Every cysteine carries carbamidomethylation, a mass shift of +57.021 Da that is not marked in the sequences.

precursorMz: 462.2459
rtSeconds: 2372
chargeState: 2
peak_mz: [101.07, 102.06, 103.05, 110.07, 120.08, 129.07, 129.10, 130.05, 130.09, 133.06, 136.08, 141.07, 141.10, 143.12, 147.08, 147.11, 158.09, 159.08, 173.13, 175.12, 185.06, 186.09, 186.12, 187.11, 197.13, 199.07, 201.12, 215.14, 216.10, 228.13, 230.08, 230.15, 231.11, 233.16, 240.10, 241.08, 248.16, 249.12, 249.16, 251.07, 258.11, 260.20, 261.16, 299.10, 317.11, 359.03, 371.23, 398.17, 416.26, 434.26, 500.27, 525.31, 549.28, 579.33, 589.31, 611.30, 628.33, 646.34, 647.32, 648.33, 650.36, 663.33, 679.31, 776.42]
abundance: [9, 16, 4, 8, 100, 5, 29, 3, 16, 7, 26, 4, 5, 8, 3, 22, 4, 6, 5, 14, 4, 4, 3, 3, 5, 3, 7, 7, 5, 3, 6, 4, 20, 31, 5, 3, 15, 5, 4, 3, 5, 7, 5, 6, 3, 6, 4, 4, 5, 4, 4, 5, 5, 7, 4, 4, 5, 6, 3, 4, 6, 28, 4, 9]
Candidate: FLNDSVTK
Probability correct: 99%
Mass error: +1.4 ppm; Protein match: Uncharacterized protein (D9Q98_000331, A0A9D4TXZ2); Order not shown by the fragments: S5-V6
Ions assigned: immonium F at 120.08, y1-H2O at 129.10, y1-NH3 at 130.09, y1 at 147.11, internal VT-CO at 173.13, internal SV at 187.11, internal VT at 201.12, internal LN at 228.13, internal ND at 230.08, y2-H2O at 230.15, a2 at 233.16, y2 at 248.16, b2 at 261.16, internal NDS-H2O at 299.10, internal NDS at 317.11, y4-H2O at 416.26, y4 at 434.26, y5 at 549.28, y6 at 663.33, y7 at 776.42

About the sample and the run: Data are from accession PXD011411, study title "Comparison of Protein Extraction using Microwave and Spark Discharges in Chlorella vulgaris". Sampled organism(s): Chlorella vulgaris. Conditions of this sample: material: whole cells; treatment: spark discharge; extract: pellet; time: directly processed. The digesting enzyme was trypsin. Measured on Q Exactive (HCD).